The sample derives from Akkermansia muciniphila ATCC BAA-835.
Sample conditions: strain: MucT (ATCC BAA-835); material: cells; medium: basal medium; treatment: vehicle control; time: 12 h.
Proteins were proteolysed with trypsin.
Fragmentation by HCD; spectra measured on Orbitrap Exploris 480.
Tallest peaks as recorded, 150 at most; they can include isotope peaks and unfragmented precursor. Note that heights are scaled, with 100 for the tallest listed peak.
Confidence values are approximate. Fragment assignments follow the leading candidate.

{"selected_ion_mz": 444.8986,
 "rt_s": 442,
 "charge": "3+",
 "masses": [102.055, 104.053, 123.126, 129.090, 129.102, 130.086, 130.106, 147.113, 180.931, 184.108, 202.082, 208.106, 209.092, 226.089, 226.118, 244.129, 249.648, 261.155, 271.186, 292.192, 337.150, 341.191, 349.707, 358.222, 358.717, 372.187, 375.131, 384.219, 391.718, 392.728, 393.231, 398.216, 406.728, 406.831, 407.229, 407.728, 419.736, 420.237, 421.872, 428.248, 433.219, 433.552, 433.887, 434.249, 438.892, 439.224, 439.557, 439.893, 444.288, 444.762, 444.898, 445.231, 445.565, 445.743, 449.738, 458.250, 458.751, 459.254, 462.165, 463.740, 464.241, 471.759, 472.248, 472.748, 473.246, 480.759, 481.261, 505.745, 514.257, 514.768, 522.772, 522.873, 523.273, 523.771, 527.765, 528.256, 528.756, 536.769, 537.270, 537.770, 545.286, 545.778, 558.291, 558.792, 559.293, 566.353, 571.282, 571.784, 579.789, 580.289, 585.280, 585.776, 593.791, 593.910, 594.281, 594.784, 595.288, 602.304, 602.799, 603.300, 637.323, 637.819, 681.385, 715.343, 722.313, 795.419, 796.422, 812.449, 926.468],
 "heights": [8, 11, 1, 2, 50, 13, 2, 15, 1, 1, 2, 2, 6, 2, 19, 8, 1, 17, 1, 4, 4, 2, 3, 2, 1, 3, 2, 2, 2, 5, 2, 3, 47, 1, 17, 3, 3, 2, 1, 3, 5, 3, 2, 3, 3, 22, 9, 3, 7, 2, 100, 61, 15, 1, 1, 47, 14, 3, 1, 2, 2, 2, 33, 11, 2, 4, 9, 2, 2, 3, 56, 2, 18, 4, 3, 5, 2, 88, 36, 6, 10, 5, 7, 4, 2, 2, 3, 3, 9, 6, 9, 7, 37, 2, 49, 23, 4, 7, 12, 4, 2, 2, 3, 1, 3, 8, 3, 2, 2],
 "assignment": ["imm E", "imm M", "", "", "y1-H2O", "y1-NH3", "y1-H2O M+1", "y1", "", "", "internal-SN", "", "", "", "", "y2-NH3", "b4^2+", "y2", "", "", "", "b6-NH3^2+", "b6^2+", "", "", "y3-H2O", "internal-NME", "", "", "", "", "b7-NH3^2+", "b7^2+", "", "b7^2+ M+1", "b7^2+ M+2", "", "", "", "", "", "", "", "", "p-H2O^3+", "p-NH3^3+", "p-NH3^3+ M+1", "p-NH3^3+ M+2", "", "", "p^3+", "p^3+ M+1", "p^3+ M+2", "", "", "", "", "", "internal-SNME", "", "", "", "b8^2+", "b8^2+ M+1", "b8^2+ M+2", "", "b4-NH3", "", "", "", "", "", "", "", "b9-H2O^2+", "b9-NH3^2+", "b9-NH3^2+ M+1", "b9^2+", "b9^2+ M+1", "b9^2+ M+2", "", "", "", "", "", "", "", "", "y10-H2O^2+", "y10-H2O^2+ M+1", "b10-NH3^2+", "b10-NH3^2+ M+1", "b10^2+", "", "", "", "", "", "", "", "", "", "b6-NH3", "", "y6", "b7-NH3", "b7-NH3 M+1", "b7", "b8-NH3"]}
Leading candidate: RRGQISNMENK (very high)
PTMs: none
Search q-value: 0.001
Source protein: Elongation factor G (fusA, B2UMU2)
Protein positions: 649-659
Taxon: Akkermansia muciniphila
Order taken from the database: R1-Q4